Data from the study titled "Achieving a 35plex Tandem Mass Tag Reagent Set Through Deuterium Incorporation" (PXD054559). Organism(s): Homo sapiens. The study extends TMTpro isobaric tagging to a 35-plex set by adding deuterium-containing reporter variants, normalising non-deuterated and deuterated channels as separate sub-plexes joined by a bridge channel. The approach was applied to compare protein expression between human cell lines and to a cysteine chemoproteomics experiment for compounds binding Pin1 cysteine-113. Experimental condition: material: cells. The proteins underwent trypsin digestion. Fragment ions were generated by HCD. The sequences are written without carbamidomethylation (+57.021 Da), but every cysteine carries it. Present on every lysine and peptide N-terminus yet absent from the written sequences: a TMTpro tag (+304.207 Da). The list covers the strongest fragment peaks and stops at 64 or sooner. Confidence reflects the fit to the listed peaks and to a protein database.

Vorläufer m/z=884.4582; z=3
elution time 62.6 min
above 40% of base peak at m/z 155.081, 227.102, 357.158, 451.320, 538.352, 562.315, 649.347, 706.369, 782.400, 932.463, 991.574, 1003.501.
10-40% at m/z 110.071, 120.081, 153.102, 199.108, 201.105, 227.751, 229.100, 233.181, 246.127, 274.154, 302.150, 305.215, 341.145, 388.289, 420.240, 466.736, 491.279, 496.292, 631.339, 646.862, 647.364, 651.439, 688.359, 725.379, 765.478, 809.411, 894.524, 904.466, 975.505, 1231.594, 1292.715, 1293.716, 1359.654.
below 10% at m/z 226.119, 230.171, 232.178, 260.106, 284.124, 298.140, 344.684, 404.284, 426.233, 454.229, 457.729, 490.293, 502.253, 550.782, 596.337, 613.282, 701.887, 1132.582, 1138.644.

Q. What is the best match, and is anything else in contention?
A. DAASGPEAPMQPGFPENLSK - secure

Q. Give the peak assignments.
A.
- 120.081: imm. F
- 155.081: int GP
- 199.108: int PE-CO
- 201.105: int PM-CO
- 226.119: int QP
- 227.102: int PE
- 229.100: int PM
- 260.106: int MQ
- 284.124: int GPE
- 298.140: int PEA
- 302.150: int PGF
- 305.215: intact tag
- 341.145: int PEN
- 357.158: int PMQ
- 420.240: b1
- 451.320: y1
- 454.229: int PENL
- 491.279: b2
- 496.292: y6++
- 538.352: y2
- 562.315: b3
- 631.339: b4-H2O
- 646.862: y9++
- 647.364: y9++ 13C
- 649.347: b4
- 651.439: y3
- 688.359: b5-H2O
- 701.887: y10-H2O++
- 706.369: b5
- 765.478: y4
- 894.524: y5
- 904.466: a7
- 932.463: b7
- 975.505: a8
- 991.574: y6
- 1003.501: b8
- 1138.644: y7
- 1231.594: b10
- 1292.715: y9
- 1293.716: y9 13C
- 1359.654: b11

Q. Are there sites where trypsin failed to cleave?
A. The peptide contains none.

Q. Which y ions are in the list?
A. y1, y2, y3, y4, y5, y6, y7 and y9.